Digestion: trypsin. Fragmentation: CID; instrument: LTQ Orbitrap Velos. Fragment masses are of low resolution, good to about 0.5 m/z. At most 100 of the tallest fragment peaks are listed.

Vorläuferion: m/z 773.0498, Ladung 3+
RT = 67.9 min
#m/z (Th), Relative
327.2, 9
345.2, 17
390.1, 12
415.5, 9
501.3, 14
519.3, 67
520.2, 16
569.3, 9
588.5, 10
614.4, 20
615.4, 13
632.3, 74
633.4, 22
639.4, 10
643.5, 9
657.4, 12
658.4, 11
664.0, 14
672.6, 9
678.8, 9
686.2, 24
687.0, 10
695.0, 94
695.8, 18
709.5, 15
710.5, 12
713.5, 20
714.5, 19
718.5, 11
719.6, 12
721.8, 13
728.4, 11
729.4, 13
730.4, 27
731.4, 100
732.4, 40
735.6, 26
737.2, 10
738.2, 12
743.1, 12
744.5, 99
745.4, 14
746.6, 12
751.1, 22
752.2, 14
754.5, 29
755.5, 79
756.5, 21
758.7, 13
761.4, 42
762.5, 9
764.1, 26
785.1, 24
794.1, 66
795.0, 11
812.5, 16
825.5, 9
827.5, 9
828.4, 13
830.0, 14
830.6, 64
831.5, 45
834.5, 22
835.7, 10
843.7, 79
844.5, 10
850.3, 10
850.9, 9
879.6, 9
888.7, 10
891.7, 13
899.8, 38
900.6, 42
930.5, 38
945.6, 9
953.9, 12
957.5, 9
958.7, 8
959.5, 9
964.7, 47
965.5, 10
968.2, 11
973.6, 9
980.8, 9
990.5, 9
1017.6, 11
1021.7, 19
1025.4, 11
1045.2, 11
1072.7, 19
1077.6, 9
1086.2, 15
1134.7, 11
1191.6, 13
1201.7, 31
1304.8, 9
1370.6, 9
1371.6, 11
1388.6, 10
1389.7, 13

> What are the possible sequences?
EVEDAINAMKDGDVVVLENTR
Match confidence: 99%

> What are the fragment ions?
390.1 [y3], 501.3 [y4-H2O], 519.3 [y4], 520.2 [y4 13C], 632.3 [y5], 633.4 [y5 13C], 657.4 [b6], 695.0 [b13^2+], 731.4 [y6], 732.4 [y6 13C], 744.5 [b14^2+], 794.1 [b15^2+], 830.6 [y7], 843.7 [b16^2+], 899.8 [b17^2+], 964.7 [b18^2+], 980.8 [y18^2+], 1021.7 [b19^2+], 1045.2 [y19^2+], 1388.6 [b13]

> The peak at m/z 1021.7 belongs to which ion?
The ion b19^2+ accounts for m/z 1021.7: the first 19 residues (EVEDAINAMKDGDVVVLEN), charge 2+.